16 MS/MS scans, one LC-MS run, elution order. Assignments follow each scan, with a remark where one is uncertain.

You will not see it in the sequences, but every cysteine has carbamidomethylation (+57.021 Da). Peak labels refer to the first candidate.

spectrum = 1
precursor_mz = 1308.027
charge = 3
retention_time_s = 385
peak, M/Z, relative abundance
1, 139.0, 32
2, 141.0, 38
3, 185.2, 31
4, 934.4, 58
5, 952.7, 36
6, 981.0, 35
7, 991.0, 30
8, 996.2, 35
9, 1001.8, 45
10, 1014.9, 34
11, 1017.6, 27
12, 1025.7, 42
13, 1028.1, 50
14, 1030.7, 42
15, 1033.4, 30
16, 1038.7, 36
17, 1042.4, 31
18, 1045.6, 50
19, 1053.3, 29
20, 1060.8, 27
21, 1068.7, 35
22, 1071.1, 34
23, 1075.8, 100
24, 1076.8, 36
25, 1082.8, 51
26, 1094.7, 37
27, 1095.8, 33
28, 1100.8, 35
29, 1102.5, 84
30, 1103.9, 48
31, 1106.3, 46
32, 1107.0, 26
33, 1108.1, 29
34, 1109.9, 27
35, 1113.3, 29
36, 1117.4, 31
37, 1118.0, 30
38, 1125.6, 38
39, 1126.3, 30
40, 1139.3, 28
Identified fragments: no ion series assigned
Best match: unassigned
Precursor neutral mass: 3921.059 Da

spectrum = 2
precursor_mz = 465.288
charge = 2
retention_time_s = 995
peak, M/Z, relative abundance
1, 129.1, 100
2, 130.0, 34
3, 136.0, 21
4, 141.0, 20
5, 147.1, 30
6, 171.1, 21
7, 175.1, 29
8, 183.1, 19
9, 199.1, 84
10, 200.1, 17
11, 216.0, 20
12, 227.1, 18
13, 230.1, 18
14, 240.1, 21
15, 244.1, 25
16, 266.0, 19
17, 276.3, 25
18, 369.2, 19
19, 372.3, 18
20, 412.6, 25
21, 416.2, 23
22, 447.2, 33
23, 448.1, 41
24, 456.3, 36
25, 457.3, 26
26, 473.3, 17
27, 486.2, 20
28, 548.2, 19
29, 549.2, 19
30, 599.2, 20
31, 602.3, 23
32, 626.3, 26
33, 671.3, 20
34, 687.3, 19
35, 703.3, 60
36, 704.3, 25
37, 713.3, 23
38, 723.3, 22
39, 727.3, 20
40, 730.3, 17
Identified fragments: 147.1: y1 +K; 244.1: y2 +P; 372.3: y3 +K; 473.3: y4 +T; 602.3: y5 +E; 703.3: y6 +T; 227.1: b2 +LL; 129.1: y1-H2O; 199.1: a2; 456.3: precursor-H2O²⁺; 704.3: y6 isotope
Best match: LLTETKPK, 0.90
Matched intensity: 40%; Taxon: Exaiptasia diaphana; Precursor neutral mass: 928.561 Da

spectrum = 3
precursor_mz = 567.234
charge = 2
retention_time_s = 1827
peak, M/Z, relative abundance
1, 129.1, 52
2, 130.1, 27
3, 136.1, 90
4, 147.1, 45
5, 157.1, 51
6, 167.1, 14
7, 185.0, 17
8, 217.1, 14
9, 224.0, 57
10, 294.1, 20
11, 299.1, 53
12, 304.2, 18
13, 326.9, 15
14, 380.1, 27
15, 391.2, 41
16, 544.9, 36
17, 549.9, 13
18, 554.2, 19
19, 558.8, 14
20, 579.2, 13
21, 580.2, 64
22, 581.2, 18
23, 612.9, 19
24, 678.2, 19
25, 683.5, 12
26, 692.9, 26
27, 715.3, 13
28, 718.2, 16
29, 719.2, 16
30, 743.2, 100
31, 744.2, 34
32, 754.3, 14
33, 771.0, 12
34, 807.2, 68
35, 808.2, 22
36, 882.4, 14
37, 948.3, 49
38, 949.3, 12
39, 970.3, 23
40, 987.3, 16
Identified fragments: 304.2: y2 +ER; 579.2: y4 +CD; 678.2: y5 +V; 807.2: y6 +E; 970.3: y7 +Y; 326.9: b2 +YY; 715.3: b5 +EVC; 157.1: y1-H2O; 299.1: a2; 808.2: y6 isotope
Best match: YYEVCDER, 0.95
Matched intensity: 24%; Taxon: Exaiptasia diaphana; Precursor neutral mass: 1132.453 Da

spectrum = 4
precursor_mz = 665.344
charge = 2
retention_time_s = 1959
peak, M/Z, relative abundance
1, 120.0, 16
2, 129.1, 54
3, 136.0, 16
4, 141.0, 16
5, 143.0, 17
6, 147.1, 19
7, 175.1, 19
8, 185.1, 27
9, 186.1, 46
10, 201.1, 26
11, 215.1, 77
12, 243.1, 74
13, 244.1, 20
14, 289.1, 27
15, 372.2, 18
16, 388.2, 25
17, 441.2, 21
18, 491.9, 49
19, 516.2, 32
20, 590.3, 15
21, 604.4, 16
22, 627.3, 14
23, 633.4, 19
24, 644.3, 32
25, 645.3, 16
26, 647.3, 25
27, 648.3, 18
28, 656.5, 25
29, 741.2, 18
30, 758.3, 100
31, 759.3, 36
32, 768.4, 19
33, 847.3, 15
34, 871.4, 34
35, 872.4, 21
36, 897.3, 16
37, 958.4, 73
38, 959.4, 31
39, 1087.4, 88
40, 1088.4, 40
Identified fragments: 175.1: y1 +R; 289.1: y2 +N; 388.2: y3 +V; 516.2: y4 +Q; 644.3: y5 +Q; 758.3: y6 +N; 871.4: y7 +I; 958.4: y8 +S; 1087.4: y9 +E; 243.1: b2 +LE; 372.2: b3 +E; 627.3: y5-NH3; 741.2: y6-NH3; 441.2: b4-H2O; 215.1: a2; 656.5: precursor-H2O²⁺; 645.3: y5 isotope; 759.3: y6 isotope; 872.4: y7 isotope; 959.4: y8 isotope; 1088.4: y9 isotope
Best match: LEESINQQVNR, 0.99
Matched intensity: 65%; Taxon: Exaiptasia diaphana; Precursor neutral mass: 1328.673 Da

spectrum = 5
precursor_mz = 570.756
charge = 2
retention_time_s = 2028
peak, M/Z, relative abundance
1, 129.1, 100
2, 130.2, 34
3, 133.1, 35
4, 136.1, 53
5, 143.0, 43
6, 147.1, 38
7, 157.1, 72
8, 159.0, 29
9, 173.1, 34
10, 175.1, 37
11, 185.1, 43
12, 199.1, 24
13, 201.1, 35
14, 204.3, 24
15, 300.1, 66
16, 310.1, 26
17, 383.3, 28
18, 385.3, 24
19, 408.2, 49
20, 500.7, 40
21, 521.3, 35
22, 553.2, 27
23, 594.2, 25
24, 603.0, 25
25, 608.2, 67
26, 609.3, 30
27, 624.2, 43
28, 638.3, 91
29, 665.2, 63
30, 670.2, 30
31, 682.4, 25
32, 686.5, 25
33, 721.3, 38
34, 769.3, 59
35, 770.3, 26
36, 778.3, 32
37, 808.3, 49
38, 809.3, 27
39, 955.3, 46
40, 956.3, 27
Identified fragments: 147.1: y1 +K; 408.2: y3 +CT; 521.3: y4 +I; 608.2: y5 +S; 721.3: y6 +L; 808.3: y7 +S; 173.1: b2 +GD; 129.1: y1-H2O; 609.3: y5 isotope; 809.3: y7 isotope
Best match: GDCSLSICTK, 0.99
Matched intensity: 29%; Taxon: Exaiptasia diaphana; Precursor neutral mass: 1139.497 Da

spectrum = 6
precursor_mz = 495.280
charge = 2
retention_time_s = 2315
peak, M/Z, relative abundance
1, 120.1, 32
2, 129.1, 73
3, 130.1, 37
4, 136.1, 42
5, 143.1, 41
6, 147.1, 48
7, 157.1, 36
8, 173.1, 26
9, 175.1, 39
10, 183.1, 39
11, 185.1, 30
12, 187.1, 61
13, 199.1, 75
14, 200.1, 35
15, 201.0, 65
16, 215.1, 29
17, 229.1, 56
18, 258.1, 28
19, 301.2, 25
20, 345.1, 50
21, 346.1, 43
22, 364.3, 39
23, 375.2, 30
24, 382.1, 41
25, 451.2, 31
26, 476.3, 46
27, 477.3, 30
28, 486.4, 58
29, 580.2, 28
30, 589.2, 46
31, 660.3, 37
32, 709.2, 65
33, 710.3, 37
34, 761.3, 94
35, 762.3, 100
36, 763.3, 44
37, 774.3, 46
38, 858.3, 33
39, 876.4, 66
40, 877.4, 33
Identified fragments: 147.1: y1 +K; 375.2: y3 +VE; 476.3: y4 +T; 589.2: y5 +L; 660.3: y6 +A; 761.3: y7 +T; 876.4: y8 +D; 229.1: b2 +LD; 258.1: y2-H2O; 201.0: a2; 486.4: precursor-H2O²⁺; 877.4: y8 isotope
Best match: LDTALTVEK, 0.99
Matched intensity: 34%; Precursor neutral mass: 988.545 Da

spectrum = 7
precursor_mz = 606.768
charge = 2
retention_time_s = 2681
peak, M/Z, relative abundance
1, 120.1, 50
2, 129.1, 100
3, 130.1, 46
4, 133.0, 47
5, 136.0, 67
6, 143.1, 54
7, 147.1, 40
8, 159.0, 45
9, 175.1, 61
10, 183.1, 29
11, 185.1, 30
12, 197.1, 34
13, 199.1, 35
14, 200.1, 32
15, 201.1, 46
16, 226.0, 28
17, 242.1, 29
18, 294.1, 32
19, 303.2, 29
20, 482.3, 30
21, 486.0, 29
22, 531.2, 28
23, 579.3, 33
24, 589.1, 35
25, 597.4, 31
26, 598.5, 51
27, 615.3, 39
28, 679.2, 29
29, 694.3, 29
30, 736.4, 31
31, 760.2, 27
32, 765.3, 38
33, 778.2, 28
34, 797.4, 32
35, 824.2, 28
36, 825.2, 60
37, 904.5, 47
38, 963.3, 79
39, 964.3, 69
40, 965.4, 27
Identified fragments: no ion series assigned
Best match: no reliable match
Precursor neutral mass: 1211.521 Da

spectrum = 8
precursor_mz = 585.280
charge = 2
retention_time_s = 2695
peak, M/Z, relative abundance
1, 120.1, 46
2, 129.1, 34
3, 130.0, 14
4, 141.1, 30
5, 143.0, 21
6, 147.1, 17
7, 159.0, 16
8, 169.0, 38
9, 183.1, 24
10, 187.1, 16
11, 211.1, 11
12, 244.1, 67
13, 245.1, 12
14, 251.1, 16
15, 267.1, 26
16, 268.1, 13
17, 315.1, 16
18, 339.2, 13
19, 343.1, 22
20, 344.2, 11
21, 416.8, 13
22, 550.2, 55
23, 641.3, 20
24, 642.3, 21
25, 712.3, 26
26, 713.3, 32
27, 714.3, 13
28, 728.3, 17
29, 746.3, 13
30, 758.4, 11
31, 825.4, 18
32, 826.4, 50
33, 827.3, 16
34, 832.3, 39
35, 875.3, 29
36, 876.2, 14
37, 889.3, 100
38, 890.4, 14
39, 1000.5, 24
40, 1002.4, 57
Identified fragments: no ion series assigned
Best match: no peptide assigned
Precursor neutral mass: 1168.545 Da

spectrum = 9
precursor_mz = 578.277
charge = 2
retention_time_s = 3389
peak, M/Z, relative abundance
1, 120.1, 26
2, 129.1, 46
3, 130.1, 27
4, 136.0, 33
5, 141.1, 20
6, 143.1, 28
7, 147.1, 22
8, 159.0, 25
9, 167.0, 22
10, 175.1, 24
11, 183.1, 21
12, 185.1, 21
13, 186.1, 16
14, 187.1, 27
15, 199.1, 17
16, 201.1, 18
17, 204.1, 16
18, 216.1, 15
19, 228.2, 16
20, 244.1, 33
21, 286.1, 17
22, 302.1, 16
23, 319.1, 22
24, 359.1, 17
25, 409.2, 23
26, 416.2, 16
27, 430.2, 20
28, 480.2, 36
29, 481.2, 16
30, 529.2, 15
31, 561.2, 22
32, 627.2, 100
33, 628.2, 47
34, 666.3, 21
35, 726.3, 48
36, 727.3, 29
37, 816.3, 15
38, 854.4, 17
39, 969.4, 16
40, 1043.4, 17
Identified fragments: 175.1: y1 +R; 409.2: y3 +SF; 480.2: y4 +A; 627.2: y5 +F; 726.3: y6 +V; 854.4: y7 +Q; 969.4: y8 +D; 187.1: b2 +AD; 302.1: b3 +D; 430.2: b4 +Q; 529.2: b5 +V; 816.3: b8-H2O; 159.0: a2; 120.1: imm. F; 628.2: y5 isotope; 727.3: y6 isotope
Best match: ADDQVFASFR, 0.99
Matched intensity: 48%; Precursor neutral mass: 1154.539 Da

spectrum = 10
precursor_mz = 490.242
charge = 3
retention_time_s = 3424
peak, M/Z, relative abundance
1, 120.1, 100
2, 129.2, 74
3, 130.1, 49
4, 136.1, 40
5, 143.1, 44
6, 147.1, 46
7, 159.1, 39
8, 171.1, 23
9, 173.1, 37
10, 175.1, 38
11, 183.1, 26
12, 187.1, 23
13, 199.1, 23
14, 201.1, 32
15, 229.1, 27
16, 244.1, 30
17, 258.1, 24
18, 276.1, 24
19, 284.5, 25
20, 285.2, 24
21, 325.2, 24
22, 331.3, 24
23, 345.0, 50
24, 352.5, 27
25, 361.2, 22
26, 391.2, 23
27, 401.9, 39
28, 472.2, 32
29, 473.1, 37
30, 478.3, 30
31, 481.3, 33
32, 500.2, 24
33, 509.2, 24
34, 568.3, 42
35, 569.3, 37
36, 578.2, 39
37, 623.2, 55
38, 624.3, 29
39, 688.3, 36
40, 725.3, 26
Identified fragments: no ion series assigned
Best match: unassigned
Precursor neutral mass: 1467.704 Da

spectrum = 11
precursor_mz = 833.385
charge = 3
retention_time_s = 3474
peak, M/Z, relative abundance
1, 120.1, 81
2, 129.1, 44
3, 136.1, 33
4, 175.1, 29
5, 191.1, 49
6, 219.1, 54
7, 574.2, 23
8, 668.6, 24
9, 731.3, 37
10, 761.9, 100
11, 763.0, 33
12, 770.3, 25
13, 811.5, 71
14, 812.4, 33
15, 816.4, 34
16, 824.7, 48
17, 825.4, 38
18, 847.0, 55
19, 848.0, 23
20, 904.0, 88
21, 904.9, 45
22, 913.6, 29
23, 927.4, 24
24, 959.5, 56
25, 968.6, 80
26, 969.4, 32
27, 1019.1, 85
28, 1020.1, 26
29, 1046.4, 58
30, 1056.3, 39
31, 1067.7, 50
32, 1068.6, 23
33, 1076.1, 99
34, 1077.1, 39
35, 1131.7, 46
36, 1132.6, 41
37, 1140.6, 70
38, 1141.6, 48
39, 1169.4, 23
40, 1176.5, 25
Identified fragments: 175.1: y1 +R; 731.3: y6; 668.6: y11²⁺; 761.9: y12²⁺ +W; 811.5: y13²⁺ +V; 847.0: y14²⁺ +A; 904.0: y15²⁺ +N; 968.6: y16²⁺ +E; 1019.1: y17²⁺ +T; 1076.1: y18²⁺ +N; 1140.6: y19²⁺ +E; 1176.5: y20²⁺ +A; 219.1: b2 +FA; 191.1: a2; 120.1: imm. F
Best match: FAENTENAVWTNQFDNTANRR, 0.99
Matched intensity: 51%; Taxon: Exaiptasia diaphana; Precursor neutral mass: 2497.133 Da

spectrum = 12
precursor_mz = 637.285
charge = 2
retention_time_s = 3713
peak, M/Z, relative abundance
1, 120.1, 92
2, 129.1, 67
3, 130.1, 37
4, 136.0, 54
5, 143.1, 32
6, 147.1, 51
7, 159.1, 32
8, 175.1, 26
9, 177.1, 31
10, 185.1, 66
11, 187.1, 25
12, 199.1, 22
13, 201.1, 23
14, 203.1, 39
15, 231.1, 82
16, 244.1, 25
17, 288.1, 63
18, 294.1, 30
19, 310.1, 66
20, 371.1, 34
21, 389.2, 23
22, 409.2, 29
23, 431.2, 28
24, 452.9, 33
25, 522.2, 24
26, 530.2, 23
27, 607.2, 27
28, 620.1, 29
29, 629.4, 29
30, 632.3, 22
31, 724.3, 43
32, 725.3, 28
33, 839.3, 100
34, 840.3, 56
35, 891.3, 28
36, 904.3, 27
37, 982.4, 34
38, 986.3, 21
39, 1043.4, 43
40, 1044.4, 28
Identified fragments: 147.1: y1 +K; 310.1: y2 +Y; 409.2: y3 +V; 724.3: y6 +SDL; 839.3: y7 +D; 986.3: y8 +F; 1043.4: y9 +G; 231.1: b2 +DD; 288.1: b3 +G; 129.1: y1-H2O; 203.1: a2; 522.2: y4 or y9²⁺; 620.1: b6-NH3 or y5-NH3; 120.1: imm. F; 136.0: imm. Y; 840.3: y7 isotope; 1044.4: y9 isotope
Best match: DDGFDSDLVYK, 0.99
Matched intensity: 56%; Taxon: Exaiptasia diaphana; Precursor neutral mass: 1272.555 Da

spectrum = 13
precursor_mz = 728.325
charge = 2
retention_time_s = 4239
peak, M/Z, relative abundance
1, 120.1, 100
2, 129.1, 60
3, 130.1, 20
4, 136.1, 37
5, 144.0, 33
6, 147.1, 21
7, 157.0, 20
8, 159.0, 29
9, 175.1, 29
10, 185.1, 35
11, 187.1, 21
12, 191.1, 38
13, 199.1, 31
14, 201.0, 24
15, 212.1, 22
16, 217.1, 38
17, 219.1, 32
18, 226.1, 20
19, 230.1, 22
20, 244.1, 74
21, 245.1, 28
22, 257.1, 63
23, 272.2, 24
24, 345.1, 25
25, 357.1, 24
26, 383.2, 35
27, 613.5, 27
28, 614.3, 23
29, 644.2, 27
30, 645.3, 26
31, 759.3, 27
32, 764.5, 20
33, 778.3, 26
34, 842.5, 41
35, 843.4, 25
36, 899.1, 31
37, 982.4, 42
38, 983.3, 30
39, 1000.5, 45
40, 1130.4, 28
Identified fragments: 147.1: y1 +K; 244.1: y2 +P; 778.3: y6; 982.4: y8 +GF; 230.1: b2 +DN; 129.1: y1-H2O; 226.1: y2-H2O; 212.1: b2-H2O; 120.1: imm. F; 983.3: y8 isotope
Best match: DNPFGFTCICPK, 0.90
Matched intensity: 32%; Taxon: Exaiptasia diaphana; Precursor neutral mass: 1454.635 Da

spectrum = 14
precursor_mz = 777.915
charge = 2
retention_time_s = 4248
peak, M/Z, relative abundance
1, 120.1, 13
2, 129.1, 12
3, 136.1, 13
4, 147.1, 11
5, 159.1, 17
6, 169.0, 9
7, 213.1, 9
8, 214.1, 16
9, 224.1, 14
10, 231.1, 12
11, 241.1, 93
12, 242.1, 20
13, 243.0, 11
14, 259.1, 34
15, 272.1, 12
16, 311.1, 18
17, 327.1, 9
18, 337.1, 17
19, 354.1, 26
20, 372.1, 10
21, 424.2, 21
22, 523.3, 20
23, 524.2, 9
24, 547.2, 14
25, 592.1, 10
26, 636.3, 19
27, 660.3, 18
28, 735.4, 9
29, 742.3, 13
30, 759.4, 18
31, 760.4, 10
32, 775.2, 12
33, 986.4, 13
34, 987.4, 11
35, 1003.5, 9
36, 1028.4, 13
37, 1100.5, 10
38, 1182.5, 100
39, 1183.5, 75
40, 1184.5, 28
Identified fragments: 147.1: y1 +K; 1028.4: y8; 129.1: y1-H2O; 169.0: b2-H2O; 159.1: a2; 136.1: imm. Y
Best match: EGGLAVVNYYTQLK, 0.50
Precursor neutral mass: 1553.815 Da

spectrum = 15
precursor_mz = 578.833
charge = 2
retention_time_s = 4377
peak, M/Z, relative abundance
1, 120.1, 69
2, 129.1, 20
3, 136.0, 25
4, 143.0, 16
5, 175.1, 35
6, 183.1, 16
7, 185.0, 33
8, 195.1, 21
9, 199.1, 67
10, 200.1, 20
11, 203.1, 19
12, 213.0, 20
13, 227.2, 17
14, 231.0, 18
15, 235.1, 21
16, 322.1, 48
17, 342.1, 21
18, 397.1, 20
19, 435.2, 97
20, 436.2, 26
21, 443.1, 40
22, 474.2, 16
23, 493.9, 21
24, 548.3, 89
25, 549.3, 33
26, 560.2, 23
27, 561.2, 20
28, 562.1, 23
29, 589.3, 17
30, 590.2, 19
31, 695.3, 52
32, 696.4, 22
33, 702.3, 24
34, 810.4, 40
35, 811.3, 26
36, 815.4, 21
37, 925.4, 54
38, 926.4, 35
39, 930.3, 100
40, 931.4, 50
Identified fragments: 175.1: y1 +R; 474.2: y4 +EGI; 589.3: y5 +D; 702.3: y6 +L; 815.4: y7 +L; 930.3: y8 +D; 227.2: b2 +LI; 342.1: b3 +D; 199.1: a2; 931.4: y8 isotope
Best match: LIDLLDEGIR, 0.95
Matched intensity: 27%; Taxon: Exaiptasia diaphana; Precursor neutral mass: 1155.651 Da

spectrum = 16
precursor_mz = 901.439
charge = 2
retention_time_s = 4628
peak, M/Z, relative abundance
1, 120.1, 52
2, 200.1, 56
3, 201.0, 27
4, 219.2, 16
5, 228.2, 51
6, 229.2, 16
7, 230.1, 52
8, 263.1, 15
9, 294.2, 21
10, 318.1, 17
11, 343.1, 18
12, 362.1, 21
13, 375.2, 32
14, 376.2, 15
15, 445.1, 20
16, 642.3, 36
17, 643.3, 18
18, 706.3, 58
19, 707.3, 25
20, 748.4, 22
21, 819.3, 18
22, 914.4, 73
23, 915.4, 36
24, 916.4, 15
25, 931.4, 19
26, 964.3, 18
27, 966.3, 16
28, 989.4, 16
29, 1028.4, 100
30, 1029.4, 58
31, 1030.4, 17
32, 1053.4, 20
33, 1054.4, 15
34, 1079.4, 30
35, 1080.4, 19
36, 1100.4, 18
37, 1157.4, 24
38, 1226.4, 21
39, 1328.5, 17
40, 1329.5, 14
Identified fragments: 294.2: y2 +M(+15.99)K; 706.3: y6; 1053.4: y9 +SFL; 230.1: b2 +DN; 343.1: b3 +L; 1079.4: b9-NH3; 819.3: y7 or b7-NH3; 966.3: b8-NH3 or y8; 120.1: imm. F; 707.3: y6 isotope; 1054.4: y9 isotope; 1080.4: b9-NH3 isotope
Best match: DNLENYSFLPTTIM(+15.99)K, 0.98
Matched intensity: 30%; Taxon: Exaiptasia diaphana; Precursor neutral mass: 1800.863 Da

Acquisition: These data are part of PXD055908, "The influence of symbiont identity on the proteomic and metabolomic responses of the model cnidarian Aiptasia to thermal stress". Origin (species): Exaiptasia diaphana. The study asks how the identity of the dinoflagellate symbiont (native Breviolum minutum versus non-native Symbiodinium microadriaticum or Durusdinium trenchii) shapes the host proteome and metabolome response of the anemone Aiptasia to heat stress. Inoculated anemones were kept at control temperature or ramped to 32 °C, with 5 replicate jars per symbiont and temperature, and the host fraction was analysed. Sample details: material: host tissue fraction (symbionts removed). The proteins were cleaved with trypsin. Note that the data were acquired on Orbitrap Fusion Lumos with HCD fragmentation. MS2 resolution: low (0.5 m/z tolerance).